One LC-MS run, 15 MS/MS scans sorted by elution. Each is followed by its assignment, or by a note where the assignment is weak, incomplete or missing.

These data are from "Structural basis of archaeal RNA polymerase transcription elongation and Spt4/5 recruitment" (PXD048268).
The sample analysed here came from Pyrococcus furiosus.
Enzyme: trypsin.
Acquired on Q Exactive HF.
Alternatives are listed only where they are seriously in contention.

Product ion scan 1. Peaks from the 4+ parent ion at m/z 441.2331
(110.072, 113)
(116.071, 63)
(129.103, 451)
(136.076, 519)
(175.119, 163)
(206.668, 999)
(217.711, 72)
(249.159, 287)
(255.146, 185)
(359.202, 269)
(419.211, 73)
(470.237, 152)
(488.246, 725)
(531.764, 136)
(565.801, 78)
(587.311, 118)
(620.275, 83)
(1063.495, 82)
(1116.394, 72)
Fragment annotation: imm Y (136.076) | y1 (175.119) | a2 (249.159) | y2-NH3 (255.146) | y3 (359.202) | y4-H2O (470.237) | y4 (488.246) | b9^2+ (531.764) | y5 (587.311)
Match: YLKKDENGNIVESPR [90%]
PTMs: none; Molecular formula: C76H124N22O26; Calculated mass: 1760.9057 Da; Precursor mass error: -1.4 ppm; Species: Pyrococcus furiosus; Observed mass: 1760.903 Da

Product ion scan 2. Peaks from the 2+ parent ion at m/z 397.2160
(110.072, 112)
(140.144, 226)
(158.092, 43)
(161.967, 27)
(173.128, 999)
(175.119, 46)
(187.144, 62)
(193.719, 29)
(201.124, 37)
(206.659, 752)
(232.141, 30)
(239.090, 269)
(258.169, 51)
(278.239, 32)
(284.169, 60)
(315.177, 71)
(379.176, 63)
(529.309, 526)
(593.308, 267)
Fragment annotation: y1-NH3 (158.092) | a2 (173.128) | y1 (175.119) | b2 (201.124) | y2 (232.141) | y3-CH4SO (315.177) | y3 (379.176) | y5-CH4SO (529.309) | y5 (593.308)
Match: SITIM(ox)GR [98%]
PTMs: oxidation on M5; Molecular formula: C32H60N10O11S; Calculated mass: 792.4164 Da; Precursor mass error: +1.4 ppm; Species: Pyrococcus furiosus; Observed mass: 792.417 Da

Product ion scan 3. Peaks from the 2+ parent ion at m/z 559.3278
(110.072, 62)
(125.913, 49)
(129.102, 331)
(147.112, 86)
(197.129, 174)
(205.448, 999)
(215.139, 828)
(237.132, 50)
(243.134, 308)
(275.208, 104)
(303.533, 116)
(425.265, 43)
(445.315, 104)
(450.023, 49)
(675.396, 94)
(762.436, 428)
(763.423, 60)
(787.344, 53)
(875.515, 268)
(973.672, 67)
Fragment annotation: y1-H2O (129.102) | y1 (147.112) | a2 (215.139) | b2 (243.134) | y2 (275.208) | y4 (445.315) | y6 (675.396) | y7 (762.436) | y8 (875.515)
Match: EILSTEGIKK [99%]
PTMs: none; Molecular formula: C49H88N12O17; Calculated mass: 1116.6390 Da; Precursor mass error: +1.8 ppm; Species: Pyrococcus furiosus; Observed mass: 1116.641 Da

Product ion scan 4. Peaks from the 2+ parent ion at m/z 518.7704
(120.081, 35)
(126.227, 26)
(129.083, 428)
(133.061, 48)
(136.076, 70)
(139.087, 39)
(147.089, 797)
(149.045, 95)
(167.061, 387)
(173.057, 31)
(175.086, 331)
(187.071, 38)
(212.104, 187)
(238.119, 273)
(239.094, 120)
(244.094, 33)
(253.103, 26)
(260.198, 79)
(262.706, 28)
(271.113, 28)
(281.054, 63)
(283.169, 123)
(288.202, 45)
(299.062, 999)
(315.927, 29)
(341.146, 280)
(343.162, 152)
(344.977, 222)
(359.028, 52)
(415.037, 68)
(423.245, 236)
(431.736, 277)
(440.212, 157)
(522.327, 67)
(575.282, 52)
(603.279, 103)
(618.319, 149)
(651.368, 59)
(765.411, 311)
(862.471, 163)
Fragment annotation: imm Y (136.076) | y2 (260.198) | y7^2+ (431.736) | y4 (522.327) | y5 (651.368) | y6 (765.411) | y7 (862.471)
Match: SSPNEVYLK [99%]
PTMs: none; Molecular formula: C46H73N11O16; Calculated mass: 1035.5237 Da; Precursor mass error: +2.5 ppm; Observed mass: 1035.526 Da

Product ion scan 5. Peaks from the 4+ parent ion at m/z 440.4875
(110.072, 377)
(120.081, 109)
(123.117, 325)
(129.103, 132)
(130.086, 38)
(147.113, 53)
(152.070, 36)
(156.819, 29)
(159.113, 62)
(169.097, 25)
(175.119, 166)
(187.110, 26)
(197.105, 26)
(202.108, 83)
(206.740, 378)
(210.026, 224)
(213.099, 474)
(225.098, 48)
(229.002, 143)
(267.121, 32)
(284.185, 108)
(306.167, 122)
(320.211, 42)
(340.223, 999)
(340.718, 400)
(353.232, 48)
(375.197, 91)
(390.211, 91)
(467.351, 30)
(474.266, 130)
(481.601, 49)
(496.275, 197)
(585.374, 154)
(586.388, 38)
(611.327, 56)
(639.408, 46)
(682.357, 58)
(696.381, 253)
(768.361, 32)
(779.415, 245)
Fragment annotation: imm H (110.072) | a2 (159.113) | b2-H2O (169.097) | y1 (175.119) | b2 (187.110) | y5^2+ (306.167) | y3 (375.197) | y7^2+ (390.211) | y4 (474.266) | y5 (611.327) | y6 (682.357) | y7 (779.415)
Match: VSGISHATNLPAHVAER [90%]
PTMs: none; Molecular formula: C75H123N25O24; Calculated mass: 1757.9173 Da; Precursor mass error: +2.1 ppm; Species: Pyrococcus furiosus; Observed mass: 1757.921 Da

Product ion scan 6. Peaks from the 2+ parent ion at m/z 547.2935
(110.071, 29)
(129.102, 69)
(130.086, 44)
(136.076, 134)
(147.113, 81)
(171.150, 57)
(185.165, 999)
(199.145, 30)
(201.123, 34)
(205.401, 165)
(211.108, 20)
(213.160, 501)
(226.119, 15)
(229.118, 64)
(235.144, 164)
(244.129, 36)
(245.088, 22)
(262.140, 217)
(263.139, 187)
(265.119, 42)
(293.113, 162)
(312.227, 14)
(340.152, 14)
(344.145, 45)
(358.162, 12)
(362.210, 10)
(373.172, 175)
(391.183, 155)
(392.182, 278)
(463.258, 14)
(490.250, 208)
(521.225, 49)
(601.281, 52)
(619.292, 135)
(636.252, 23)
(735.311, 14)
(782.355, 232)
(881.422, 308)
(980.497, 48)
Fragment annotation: y1-H2O (129.102) | y1-NH3 (130.086) | imm Y (136.076) | y1 (147.113) | internal-VV-CO (171.150) | a2 (185.165) | internal-VV (199.145) | internal-EV-CO (201.123) | internal-EV-H2O (211.108) | b2 (213.160) | internal-EV (229.118) | internal-VY-CO (235.144) | y2-H2O (244.129) | y2 (262.140) | internal-VY (263.139) | internal-YE-CO (265.119) | internal-YE (293.113) | b3 (312.227) | internal-EVE-H2O (340.152) | internal-VED (344.145) | internal-EVE (358.162) | internal-VVY (362.210) | y3-H2O (373.172) | y3 (391.183) | internal-VYE (392.182) | y4 (490.250) | internal-YEVE (521.225) | y5-H2O (601.281) | y5 (619.292) | y6 (782.355) | y7 (881.422) | y8 (980.497)
Match: IVVYEVEDK [99%]
PTMs: none; Molecular formula: C50H80N10O17; Calculated mass: 1092.5703 Da; Precursor mass error: +2.0 ppm; Species: Pyrococcus furiosus; Observed mass: 1092.572 Da

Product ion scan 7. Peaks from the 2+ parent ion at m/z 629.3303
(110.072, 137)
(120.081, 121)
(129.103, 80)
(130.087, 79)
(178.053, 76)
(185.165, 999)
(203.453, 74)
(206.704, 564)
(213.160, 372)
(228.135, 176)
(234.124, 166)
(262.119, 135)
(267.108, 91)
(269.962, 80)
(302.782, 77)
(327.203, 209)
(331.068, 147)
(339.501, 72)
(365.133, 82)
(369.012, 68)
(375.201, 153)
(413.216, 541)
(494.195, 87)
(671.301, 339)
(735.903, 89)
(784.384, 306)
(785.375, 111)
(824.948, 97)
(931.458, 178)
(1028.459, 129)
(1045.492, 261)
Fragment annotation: imm H (110.072) | imm F (120.081) | y1-H2O (129.103) | y1-NH3 (130.087) | a2 (185.165) | b2 (213.160) | internal-LN (228.135) | internal-NF-CO (234.124) | internal-NF (262.119) | internal-EH (267.108) | b3 (327.203) | internal-LNF (375.201) | y3 (413.216) | y5 (671.301) | y6 (784.384) | y7 (931.458) | y8-NH3 (1028.459) | y8 (1045.492)
Match: VLNFIEEHEK [99%]
PTMs: none; Molecular formula: C57H88N14O18; Calculated mass: 1256.6401 Da; Precursor mass error: +4.7 ppm; Species: Pyrococcus furiosus; Observed mass: 1256.646 Da

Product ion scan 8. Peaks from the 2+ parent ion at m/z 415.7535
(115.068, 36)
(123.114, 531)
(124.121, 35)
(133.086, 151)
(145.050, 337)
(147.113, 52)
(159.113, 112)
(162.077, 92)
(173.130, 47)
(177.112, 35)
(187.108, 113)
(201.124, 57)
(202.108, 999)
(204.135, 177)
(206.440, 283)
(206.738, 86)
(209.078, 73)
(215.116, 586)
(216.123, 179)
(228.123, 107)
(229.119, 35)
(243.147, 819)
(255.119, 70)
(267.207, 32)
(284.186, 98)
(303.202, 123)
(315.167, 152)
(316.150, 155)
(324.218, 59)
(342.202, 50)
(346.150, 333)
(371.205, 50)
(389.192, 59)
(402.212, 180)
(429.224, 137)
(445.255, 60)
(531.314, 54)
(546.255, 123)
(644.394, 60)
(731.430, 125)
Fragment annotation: y1 (147.113) | a2 (159.113) | b2 (187.108) | y2 (204.135) | y3 (303.202) | y5 (531.314) | y6 (644.394) | y7 (731.430)
Match: VSLDLVGK [90%]
PTMs: none; Molecular formula: C37H67N9O12; Calculated mass: 829.4909 Da; Precursor mass error: +1.8 ppm; Species: Pyrococcus furiosus; Observed mass: 829.492 Da

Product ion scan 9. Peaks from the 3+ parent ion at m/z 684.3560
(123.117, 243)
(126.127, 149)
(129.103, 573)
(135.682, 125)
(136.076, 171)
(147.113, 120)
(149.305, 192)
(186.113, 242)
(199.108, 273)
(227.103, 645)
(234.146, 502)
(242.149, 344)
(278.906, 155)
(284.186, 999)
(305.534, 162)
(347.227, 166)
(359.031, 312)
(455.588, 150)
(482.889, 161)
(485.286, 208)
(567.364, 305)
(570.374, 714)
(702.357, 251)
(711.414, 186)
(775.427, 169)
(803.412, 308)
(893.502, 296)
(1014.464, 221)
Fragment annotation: y1-H2O (129.103) | imm Y (136.076) | y1 (147.113) | y2 (234.146) | y3 (347.227) | b6 (702.357) | b7 (803.412) | y8 (893.502)
Match: VLRGEM(ox)TPEEGVNYIISK [90%]
PTMs: oxidation on M6; Molecular formula: C89H147N23O30S; Calculated mass: 2050.0405 Da; Precursor mass error: +2.8 ppm; Species: Pyrococcus furiosus; Observed mass: 2050.046 Da

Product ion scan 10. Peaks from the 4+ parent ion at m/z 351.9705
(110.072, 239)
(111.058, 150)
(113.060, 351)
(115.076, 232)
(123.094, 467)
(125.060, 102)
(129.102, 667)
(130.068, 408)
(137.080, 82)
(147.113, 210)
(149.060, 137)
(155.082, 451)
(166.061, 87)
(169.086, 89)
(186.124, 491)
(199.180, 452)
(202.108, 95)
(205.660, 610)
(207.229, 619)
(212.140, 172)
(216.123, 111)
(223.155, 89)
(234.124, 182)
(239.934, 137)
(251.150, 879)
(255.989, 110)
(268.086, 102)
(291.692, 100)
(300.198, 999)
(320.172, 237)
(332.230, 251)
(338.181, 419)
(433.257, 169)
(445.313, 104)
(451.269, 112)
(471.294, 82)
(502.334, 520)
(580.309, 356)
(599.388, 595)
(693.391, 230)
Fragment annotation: imm H (110.072) | y1-H2O (129.102) | y1 (147.113) | internal-PG (155.082) | internal-GK (186.124) | a2 (223.155) | b2 (251.150) | y6^2+ (300.198) | b3-H2O (320.172) | y3 (332.230) | b3 (338.181) | b4-H2O (433.257) | y4 (445.313) | b4 (451.269) | y5 (502.334) | b5 (580.309) | y6 (599.388) | b6 (693.391)
Match: LHSLELLPGIGKK [99%]
PTMs: none; Molecular formula: C65H113N17O17; Calculated mass: 1403.8500 Da; Precursor mass error: +2.0 ppm; Species: Pyrococcus furiosus; Observed mass: 1403.853 Da

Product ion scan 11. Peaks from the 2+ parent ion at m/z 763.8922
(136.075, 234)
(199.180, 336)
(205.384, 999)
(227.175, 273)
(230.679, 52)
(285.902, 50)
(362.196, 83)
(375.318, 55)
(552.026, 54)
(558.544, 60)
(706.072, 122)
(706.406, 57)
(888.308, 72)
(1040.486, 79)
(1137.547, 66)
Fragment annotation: imm Y (136.075) | a2 (199.180) | b2 (227.175) | y3 (362.196) | y9 (1040.486) | y10 (1137.547)
Match: ILYPTDFSEVSQK [90%]
PTMs: none; Molecular formula: C70H107N15O23; Calculated mass: 1525.7664 Da; Precursor mass error: +2.2 ppm; Species: Pyrococcus furiosus; Observed mass: 1525.770 Da

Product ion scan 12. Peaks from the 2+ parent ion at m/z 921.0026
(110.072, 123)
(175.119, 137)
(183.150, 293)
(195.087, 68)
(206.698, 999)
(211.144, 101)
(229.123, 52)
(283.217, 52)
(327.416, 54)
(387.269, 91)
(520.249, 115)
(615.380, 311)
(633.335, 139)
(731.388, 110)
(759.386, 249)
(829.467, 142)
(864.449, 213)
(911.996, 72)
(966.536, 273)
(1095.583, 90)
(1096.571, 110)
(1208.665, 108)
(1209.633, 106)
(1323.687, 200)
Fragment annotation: imm H (110.072) | y1 (175.119) | a2 (183.150) | internal-GH (195.087) | b2 (211.144) | y3 (387.269) | internal-PLGHD (520.249) | y5 (615.380) | b6 (633.335) | y13^2+ (759.386) | y7 (829.467) | y15^2+ (864.449) | p-H2O^2+ (911.996) | y8 (966.536) | y9 (1095.583) | y10 (1208.665) | y11 (1323.687)
Match: LPLGHDLEHVDVELVR [99%]
PTMs: none; Molecular formula: C82H133N23O25; Calculated mass: 1839.9843 Da; Precursor mass error: +3.4 ppm; Species: Pyrococcus furiosus; Observed mass: 1839.991 Da

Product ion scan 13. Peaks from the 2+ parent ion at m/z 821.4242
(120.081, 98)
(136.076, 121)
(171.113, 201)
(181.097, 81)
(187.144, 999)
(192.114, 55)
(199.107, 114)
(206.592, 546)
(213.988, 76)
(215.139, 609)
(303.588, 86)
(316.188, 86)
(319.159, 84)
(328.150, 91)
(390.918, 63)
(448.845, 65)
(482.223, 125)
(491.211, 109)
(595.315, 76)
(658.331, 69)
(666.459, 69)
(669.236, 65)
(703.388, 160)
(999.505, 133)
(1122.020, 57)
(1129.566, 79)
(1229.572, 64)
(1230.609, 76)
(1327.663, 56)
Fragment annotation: imm Y (136.076) | internal-TP-CO (171.113) | internal-TP-H2O (181.097) | a2 (187.144) | internal-TP (199.107) | b2 (215.139) | b3 (316.188) | y3 (319.159) | internal-PTE (328.150) | y4 (482.223) | internal-PTEY (491.211) | y5 (595.315) | y8 (999.505)
Match: TLTPTEYIQLYGDK [90%]
PTMs: none; Molecular formula: C75H116N16O25; Calculated mass: 1640.8298 Da; Precursor mass error: +2.5 ppm; Observed mass: 1640.834 Da

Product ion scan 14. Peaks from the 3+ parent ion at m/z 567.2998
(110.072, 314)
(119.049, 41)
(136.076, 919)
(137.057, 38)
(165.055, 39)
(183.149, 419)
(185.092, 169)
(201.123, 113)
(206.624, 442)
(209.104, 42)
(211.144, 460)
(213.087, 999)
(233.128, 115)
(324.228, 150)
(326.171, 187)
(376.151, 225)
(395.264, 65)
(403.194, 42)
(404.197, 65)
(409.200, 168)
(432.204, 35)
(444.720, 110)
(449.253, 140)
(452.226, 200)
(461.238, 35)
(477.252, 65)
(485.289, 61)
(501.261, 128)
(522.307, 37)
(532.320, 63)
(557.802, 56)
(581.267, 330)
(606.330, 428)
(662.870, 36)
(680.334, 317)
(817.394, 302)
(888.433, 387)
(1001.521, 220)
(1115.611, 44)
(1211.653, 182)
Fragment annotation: imm H (110.072) | imm Y (136.076) | internal-IP-CO (183.149) | internal-PD-CO (185.092) | internal-AH (209.104) | internal-IP (211.144) | internal-PD (213.087) | a2 (233.128) | internal-IPI (324.228) | internal-PDI (326.171) | b3 (376.151) | internal-PIIA (395.264) | y7^2+ (409.200) | y8^2+ (444.720) | y4 (452.226) | y9^2+ (501.261) | internal-PIIAH (532.320) | y10^2+ (557.802) | y5 (581.267) | y11^2+ (606.330) | y12^2+ (662.870) | y6 (680.334) | y7 (817.394) | y8 (888.433) | y9 (1001.521) | y11 (1211.653)
Match: YPDIPIIAHVEGGYR [99%]
PTMs: none; Molecular formula: C79H118N20O22; Calculated mass: 1698.8730 Da; Precursor mass error: +2.7 ppm; Species: Pyrococcus furiosus; Observed mass: 1698.878 Da

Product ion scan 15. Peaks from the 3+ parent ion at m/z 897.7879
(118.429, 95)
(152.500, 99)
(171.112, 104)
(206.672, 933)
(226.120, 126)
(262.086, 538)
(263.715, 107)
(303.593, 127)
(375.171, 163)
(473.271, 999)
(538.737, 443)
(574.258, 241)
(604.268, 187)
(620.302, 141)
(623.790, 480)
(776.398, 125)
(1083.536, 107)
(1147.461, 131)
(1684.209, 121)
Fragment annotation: internal-AV (171.112) | internal-PQ (226.120) | b2 (262.086) | b3 (375.171) | y4 (473.271) | b6 (604.268) | y5 (620.302) | y7 (776.398)
Match: NM(ox)ITGASQADAAVLVVAATDGVM(ox)PQTK [60%]
Observed mass: 2690.342 Da